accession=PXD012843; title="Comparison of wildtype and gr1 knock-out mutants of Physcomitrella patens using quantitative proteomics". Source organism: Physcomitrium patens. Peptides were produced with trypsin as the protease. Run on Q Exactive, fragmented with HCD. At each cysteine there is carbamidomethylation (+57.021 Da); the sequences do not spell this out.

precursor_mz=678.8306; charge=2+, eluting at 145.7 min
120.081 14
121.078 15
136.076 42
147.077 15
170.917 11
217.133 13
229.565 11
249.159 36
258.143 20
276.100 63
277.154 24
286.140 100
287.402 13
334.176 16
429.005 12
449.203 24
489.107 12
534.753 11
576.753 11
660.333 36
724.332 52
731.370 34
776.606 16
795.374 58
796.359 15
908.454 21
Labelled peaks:
724.33,y6
795.37,y7 +A
908.45,y8 +I
286.14,b3 +DGL
449.20,b4 +Y
660.33,y6-CH4SO
731.37,y7-CH4SO
258.14,a3
249.16,internal LY-CO
277.15,internal LY
334.18,internal GLY
120.08,F immonium
136.08,Y immonium
Possible identities:
1. DGLYIAPAFM[Oxidation]DK (90%)
Modified residues: oxidation on M10; Theoretical neutral mass: 1355.6431 Da; Mass error: +2.6 ppm; Bond coverage: 4 of 11; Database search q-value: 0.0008; Measured neutral mass: 1355.647 Da; Residues the ladder does not order: D1-L3, P7-K12